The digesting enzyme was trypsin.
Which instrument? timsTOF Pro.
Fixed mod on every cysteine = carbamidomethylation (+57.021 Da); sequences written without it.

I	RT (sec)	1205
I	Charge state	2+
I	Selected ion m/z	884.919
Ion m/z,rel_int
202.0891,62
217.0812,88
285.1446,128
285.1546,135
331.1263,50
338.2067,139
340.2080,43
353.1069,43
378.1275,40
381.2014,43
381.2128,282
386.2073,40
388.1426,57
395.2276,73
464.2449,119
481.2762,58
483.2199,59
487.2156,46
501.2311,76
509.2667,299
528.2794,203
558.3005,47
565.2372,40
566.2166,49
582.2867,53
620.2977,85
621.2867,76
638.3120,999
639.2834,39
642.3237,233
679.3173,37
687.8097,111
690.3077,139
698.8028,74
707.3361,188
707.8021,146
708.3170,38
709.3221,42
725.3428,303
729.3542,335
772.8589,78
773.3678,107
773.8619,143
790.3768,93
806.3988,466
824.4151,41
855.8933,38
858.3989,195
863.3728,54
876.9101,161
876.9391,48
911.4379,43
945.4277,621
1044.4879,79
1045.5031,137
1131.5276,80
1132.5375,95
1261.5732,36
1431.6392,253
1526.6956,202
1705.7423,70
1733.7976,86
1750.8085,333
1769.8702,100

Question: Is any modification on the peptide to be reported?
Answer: Yes, specifically cyclisation to pyroglutamate on the N-terminus.

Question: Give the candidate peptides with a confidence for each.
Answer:
  (pyro)-QLLGNESVSESNFYAK (almost certain)

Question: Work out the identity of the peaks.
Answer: 217.0812 -> int(ES) | 285.1546 -> int(LGN) | 331.1263 -> int(NES) | 338.2067 -> b3 | 381.2128 -> y3 | 388.1426 -> int(GNES) | 395.2276 -> b4 | 481.2762 -> a5 | 509.2667 -> b5 | 528.2794 -> y4 | 620.2977 -> b6-H2O | 621.2867 -> b6-NH3 | 638.3120 -> b6 | 642.3237 -> y5 | 687.8097 -> y12++ | 707.3361 -> b7-H2O | 707.8021 -> y13-NH3++ | 708.3170 -> b7-NH3 | 725.3428 -> b7 | 729.3542 -> y6 | 772.8589 -> y14++ | 806.3988 -> b8-H2O | 824.4151 -> b8 | 858.3989 -> y7 | 911.4379 -> b9 | 945.4277 -> y8 | 1044.4879 -> y9 | 1131.5276 -> y10 | 1132.5375 -> y10 iso1 | 1431.6392 -> y13 | 1526.6956 -> y14-H2O

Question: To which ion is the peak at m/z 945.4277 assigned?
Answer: The peak at m/z 945.4277 comes from y8, that is, the last 8 residues (SESNFYAK), charge 1+.

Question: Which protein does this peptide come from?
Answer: Prepilin-type N-terminal cleavage/methylation domain-containing protein (Amuc_0394, B2UNC1), residues 105 to 120.

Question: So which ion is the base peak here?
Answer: At m/z 638.3120: b6, corresponding to the first 6 residues (QLLGNE), charge 1+.